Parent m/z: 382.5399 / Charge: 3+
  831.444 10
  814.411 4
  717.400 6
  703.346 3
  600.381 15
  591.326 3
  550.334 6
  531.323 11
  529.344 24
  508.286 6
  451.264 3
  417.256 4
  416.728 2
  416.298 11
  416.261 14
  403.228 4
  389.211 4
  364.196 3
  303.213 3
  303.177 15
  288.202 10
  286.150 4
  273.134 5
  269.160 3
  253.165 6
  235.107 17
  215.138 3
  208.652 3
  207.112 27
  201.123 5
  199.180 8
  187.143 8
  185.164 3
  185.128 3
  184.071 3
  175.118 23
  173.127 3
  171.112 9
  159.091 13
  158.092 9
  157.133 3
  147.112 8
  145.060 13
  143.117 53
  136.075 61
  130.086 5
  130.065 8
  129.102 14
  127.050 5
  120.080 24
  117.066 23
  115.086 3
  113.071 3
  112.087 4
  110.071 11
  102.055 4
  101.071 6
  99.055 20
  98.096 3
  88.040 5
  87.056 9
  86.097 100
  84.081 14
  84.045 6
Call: GSGINWDLRK (99%)
Modifications: none
Calculated monoisotopic mass: 1144.5989 Da
Error: -0.9 ppm
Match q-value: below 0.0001
Protein: NADH dehydrogenase subunit 7 (nad7, F1DGM8)
Residues: 230-239
Neutral mass: 1144.598 Da
Residues the ladder does not order: G1-S2, G3-I4
Peak identities: 84.081 -> imm. K-NH3 | 86.097 -> imm. L/I | 87.056 -> imm. N | 88.040 -> imm. D | 112.087 -> imm. R-NH3 | 117.066 -> a2 | 127.050 -> b2-H2O | 129.102 -> y1-H2O | 130.086 -> y1-NH3 | 145.060 -> b2 | 147.112 -> y1 | 159.091 -> imm. W | 184.071 -> b3-H2O | 208.652 -> y3(2+) | 303.213 -> y2 | 416.298 -> y3 | 531.323 -> y4 | 717.400 -> y5 | 814.411 -> y6-NH3 | 831.444 -> y6

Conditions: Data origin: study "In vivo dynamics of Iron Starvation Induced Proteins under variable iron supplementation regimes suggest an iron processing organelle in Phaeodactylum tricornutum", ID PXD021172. The sample originates from Phaeodactylum tricornutum. Proteins were digested with trypsin. The data come from Q Exactive Plus.